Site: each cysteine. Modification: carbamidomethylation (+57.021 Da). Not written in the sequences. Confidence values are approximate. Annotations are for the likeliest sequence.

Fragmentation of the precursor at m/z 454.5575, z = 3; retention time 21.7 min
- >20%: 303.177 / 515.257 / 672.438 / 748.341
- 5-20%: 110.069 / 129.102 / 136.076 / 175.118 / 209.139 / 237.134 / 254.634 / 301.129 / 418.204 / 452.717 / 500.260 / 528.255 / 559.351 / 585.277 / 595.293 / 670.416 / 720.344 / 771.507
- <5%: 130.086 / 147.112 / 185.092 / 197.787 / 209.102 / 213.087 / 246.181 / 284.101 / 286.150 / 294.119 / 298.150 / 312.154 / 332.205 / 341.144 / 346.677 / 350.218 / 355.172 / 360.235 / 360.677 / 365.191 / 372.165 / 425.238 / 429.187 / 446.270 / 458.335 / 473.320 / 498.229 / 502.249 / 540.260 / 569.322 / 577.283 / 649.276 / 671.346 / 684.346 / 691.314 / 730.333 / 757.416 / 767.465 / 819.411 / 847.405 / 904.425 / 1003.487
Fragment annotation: 515.26 y4 | 303.18 y2 | 748.34 b7 | 136.08 Imm-Y | 418.20 y3 | 720.34 a7 | 528.26 b5 | 301.13 b2 | 500.26 a5 | 175.12 y1 | 429.19 b4 | 286.15 y2-NH3 | 730.33 b7-H2O | 847.41 b8 | 372.17 b3 | 213.09 int(PD) | 671.35 y6 | 498.23 y4-NH3 | 691.31 b6 | 819.41 a8 | 185.09 int(PD-CO) | 209.10 int(HA) | 365.19 int(HAGV) | 341.14 int(PDQ) | 312.15 int(VPD)
Suggested sequence: YHAGVYGVPDQR
Confidence: near certain, 99%
Elemental formula: C61H88N18O18
Theoretical neutral mass: 1360.6524 Da
Explained intensity: 61%
Backbone bonds with an ion: 10 of 11
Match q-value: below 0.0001
Probable second peptide in the scan: HRVDSPPDVLVK [z=3] - 147.11 y1 | 246.18 y2 | 458.34 y4 | 595.29 b5 | 670.42 y6 | 767.47 y7 | 904.43 b8 | 1003.49 b9

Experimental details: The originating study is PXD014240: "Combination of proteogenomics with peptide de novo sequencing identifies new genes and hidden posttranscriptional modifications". Origin (species): Sordaria macrospora. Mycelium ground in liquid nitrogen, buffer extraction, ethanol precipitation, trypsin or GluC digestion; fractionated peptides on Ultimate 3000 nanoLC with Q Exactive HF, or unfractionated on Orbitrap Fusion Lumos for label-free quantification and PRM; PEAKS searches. Conditions of this sample: strain: R19027 (wild type); genotype: wild type; genome: PRJNA391581; material: mycelium; time: 7 days; medium: BMM liquid medium; method: trypsin digestion, pH 8. Peptides were generated by digestion with trypsin.